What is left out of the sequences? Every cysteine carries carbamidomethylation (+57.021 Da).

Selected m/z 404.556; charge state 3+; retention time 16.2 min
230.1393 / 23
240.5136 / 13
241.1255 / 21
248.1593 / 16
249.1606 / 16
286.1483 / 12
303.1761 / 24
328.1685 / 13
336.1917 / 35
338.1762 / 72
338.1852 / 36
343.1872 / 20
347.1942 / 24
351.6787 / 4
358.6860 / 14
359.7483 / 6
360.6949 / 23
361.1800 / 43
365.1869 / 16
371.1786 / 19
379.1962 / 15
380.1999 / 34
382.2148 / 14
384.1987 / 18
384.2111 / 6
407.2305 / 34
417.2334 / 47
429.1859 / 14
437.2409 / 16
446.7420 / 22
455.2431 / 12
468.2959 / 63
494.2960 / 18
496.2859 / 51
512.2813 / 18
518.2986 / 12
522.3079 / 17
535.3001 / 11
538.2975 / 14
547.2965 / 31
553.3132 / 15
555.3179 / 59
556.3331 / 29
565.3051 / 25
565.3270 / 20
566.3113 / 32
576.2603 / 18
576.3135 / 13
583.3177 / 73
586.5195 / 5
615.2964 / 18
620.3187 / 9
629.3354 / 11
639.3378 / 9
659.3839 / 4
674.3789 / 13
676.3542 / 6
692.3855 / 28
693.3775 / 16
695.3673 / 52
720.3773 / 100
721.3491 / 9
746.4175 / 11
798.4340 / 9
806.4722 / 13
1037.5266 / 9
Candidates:
* REPISHIMTK (almost certain, 99%)
Mods: none
Molecular formula: C52H90N16O15S
From protein: CBS domain-containing protein (SAMN05444388_101878, A0A1M5HIM7)
Location: 4-13
Species: Flavobacterium johnsoniae
Precursor neutral mass: 1210.646 Da
Fragment ions: 248.1593 = y2 | 379.1962 = y3 | 629.3354 = y5 | 358.6860 = y6++ | 286.1483 = b2 | 496.2859 = b4 | 583.3177 = b5 | 720.3773 = b6 | 360.6949 = b6++ | 417.2334 = b7++ | 455.2431 = y8-NH3++ | 1037.5266 = y9-H2O | 365.1869 = b3-H2O | 565.3051 = b5-H2O | 692.3855 = a6

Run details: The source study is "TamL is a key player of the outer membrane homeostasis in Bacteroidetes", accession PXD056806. The analysed material came from Flavobacterium johnsoniae. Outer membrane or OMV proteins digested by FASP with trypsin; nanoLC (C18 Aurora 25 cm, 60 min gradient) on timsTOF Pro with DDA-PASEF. Conditions of this sample: medium: CYE medium. Digestion was done with trypsin. The instrument was timsTOF Pro.